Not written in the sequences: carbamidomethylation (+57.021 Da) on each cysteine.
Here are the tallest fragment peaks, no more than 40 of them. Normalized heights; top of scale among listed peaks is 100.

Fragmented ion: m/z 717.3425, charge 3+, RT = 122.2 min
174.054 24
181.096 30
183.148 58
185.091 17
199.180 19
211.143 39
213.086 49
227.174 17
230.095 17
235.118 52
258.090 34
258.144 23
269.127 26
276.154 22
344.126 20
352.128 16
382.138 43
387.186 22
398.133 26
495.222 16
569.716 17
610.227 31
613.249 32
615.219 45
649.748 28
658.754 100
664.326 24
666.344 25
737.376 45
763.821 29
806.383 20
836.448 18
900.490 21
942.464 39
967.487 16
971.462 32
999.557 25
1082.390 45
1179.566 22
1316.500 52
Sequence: EGPKPMPSFPDMVAYVQEK
Reliability: 90%
Other candidates: none
Calculated mass: 2149.0224 Da | Precursor mass error: -7.8 ppm | Share of listed intensity explained: 16% | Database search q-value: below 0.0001 | Protein match: Ecm29 proteasome adaptor and scaffold (ECPAS, A0A671YEI5) | Observed mass: 2149.006 Da
Assignments: 258.14 y2-H2O, 276.15 y2, 387.19 y3-NH3, 666.34 y5, 806.38 b8-H2O, 836.45 y7, 967.49 y8, 971.46 b9, 1179.57 y10

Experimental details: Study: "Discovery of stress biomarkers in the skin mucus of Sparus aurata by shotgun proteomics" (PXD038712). Derived from Sparus aurata. Experimental condition: material: skin mucus; treatment: hypoxia. Enzyme: trypsin. The data come from Q Exactive.